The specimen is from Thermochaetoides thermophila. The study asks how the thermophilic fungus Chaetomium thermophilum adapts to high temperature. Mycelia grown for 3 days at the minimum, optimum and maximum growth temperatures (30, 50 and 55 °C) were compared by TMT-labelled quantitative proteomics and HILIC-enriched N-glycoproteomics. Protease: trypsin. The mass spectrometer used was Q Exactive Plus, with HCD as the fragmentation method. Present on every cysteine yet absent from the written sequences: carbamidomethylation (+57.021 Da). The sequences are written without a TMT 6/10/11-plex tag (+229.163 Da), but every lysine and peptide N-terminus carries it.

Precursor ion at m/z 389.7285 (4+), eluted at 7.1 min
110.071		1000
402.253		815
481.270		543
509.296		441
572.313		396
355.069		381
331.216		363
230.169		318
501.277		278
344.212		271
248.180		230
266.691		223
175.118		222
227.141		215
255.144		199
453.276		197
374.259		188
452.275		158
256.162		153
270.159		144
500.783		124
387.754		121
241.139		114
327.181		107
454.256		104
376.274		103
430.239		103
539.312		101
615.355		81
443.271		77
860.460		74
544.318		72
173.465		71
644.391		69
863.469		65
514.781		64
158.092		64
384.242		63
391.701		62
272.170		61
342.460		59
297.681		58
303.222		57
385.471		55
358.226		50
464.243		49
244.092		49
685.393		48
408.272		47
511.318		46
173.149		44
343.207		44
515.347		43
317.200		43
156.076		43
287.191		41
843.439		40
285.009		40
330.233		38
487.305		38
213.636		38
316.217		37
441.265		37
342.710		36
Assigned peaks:
y1: 175.118
y2++: 266.691
y4++: 387.754
y5++: 452.275
y6++: 509.296
b1: 331.216
b2: 402.253
b3: 539.312
b3++: 270.159
b4++: 327.181
b5++: 391.701
y1-NH3: 158.092
y2-NH3: 515.347
y3-NH3: 644.391
y5-H2O++: 443.271
y6-NH3++: 500.783
b2-H2O: 384.242
a1: 303.222
a2: 374.259
a3: 511.318
precursor-NH3++++: 385.471
internal-NE: 244.092
internal-EK: 487.305
imm H: 110.071
whole tag: 230.169
ID: TAHNEIEKR
Estimated confidence: confident, 99%
Modifications: only the fixed ones | Formula: C61[13C]8H116N18[15N]2O20 | Cleavages seen: 7 of 8 | Protein match: Putative specific RNA polymerase II transcription factor (CTHT_0041170, G0SA66) | Residues: 333-341 | Observed mass: 1554.885 Da